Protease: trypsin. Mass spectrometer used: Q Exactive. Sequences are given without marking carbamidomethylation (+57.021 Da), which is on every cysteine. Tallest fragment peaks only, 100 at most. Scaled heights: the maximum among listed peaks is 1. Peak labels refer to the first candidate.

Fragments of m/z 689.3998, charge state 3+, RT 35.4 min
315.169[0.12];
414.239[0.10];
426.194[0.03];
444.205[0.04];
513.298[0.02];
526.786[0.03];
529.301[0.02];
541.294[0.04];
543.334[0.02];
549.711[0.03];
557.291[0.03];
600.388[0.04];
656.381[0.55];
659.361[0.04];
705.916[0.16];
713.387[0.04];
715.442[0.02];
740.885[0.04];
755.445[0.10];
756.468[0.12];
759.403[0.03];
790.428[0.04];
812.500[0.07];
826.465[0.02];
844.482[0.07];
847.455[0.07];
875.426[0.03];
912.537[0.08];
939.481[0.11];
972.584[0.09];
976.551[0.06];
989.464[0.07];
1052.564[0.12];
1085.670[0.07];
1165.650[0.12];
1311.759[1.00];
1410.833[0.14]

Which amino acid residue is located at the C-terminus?
Lysine, symbol K.

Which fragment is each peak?
715.442 y6
844.482 y7 +E
972.584 y8 +K
1085.670 y9 +I
543.334 y9²⁺
1311.759 y11 +PE
656.381 y11²⁺
1410.833 y12 +V
705.916 y12²⁺
755.445 y13²⁺ +V
912.537 y16²⁺ +SNI
444.205 b4
557.291 b5 +I
847.455 b15²⁺
826.465 y7-H2O
426.194 b4-H2O
529.301 a5
315.169 internal-SNI
414.239 internal-SNIV

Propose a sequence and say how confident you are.
LESNIVVPEIKEDQVLIK
Confidence: very high, 99%
Not ruled out: none in contention

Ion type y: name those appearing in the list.
y6, y7, y8, y9, y11, y12, y13 and y16.